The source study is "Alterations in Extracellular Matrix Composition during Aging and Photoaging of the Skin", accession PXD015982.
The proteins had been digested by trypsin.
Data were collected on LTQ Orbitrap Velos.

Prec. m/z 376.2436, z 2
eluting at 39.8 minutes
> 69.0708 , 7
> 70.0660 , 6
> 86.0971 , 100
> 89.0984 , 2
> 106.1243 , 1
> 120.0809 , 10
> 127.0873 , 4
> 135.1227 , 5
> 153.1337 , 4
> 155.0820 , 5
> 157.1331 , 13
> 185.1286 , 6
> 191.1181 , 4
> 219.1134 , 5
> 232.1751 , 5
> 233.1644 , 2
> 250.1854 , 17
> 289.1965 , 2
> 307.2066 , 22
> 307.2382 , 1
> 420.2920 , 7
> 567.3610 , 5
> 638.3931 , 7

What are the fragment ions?
70.07: P immonium; 86.10: L/I immonium; 120.08: F immonium; 135.12: y1-H2O; 153.13: y1; 157.13: a2; 185.13: b2; 191.12: int FA-CO; 219.11: int FA; 232.18: y2-H2O; 250.19: y2; 420.29: y4; 567.36: y5

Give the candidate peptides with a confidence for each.
ALFAVPK[Label:13C(6)] (prob. 0.98)

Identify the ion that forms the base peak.
It is L/I immonium at m/z 86.0971: the immonium ion of leucine or isoleucine.

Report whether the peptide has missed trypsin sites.
No, none.

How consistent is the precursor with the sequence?
Error in ppm: -1.2 (calculated m/z 376.2440).